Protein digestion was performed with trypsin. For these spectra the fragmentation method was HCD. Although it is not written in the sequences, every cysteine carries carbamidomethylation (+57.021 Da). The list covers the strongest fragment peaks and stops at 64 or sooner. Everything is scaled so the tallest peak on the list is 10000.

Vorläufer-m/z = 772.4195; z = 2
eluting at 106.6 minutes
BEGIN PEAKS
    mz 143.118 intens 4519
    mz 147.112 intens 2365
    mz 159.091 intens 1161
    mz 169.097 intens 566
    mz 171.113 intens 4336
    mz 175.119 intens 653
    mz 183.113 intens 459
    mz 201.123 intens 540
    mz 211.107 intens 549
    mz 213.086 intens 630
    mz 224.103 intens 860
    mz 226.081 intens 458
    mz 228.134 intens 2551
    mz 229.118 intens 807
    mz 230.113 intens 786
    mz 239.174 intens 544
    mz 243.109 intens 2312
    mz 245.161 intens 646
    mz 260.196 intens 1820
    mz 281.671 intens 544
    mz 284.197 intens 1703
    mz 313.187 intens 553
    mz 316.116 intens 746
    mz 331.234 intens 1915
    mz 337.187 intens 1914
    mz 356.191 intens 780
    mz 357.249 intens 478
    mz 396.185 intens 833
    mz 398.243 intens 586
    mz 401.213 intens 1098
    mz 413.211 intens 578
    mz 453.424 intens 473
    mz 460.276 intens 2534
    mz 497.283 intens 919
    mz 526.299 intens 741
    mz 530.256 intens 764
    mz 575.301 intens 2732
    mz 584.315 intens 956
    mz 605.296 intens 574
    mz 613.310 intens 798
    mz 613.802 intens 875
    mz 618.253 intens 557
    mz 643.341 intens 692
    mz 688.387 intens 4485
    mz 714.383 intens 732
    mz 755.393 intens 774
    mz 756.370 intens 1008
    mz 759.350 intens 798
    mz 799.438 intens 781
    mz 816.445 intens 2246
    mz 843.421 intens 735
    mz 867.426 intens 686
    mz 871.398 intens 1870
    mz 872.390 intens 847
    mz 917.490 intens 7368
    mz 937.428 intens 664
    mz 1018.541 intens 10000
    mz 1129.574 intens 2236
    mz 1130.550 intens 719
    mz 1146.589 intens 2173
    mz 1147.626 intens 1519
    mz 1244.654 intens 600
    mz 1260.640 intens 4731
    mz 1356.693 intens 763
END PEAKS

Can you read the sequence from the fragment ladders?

Given a precursor m/z of 772.4195 and a charge of 2+, the neutral mass equals 1542.824 Da.

Start at 19.018 (water plus a proton) and follow the y series from the C-terminus:
y1 147.112: +128.094 = K
y2 260.196: +113.084 = L/I
y3 331.234: +71.038 = A
y4 460.276: +129.042 = E
y5 575.301: +115.025 = D
y6 688.387: +113.086 = L/I
y7 816.445: +128.058 = Q
y8 917.490: +101.045 = T
y9 1018.541: +101.051 = T
y10 1146.589: +128.048 = Q
y11 1260.640: +114.051 = N
Interval from the last y ion to the full peptide (MH+): 283.19 = a gap, not read here

Reading the b ions from the N-terminus, with a proton (1.007) as the start:
b2 171.113: +170.106 = a gap that could be A + V, or G + L/I
b3 284.197: +113.084 = L/I
b4 398.243: +114.046 = N
b5 526.299: +128.056 = Q

Partial sequence: (170.106 Da)LNQTTQLDEALK. Any L could be I.

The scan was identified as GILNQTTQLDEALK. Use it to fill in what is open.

GI weighs 170.106, for the gap of 170.106.
Peptide mass: 1542.825 Da (calculated).

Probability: 99%
Assignments: 143.12: a2; 147.11: y1; 171.11: b2; 201.12: internal LD-CO; 228.13: internal LN; 229.12: internal LD; 230.11: internal QT; 243.11: internal NQ; 260.20: y2; 284.20: b3; 316.12: internal DEA; 331.23: y3; 356.19: internal LNQ; 398.24: b4; 460.28: y4; 526.30: b5; 575.30: y5; 688.39: y6; 816.45: y7; 917.49: y8; 1018.54: y9; 1129.57: y10-NH3; 1146.59: y10; 1260.64: y11; 1356.69: y12-NH3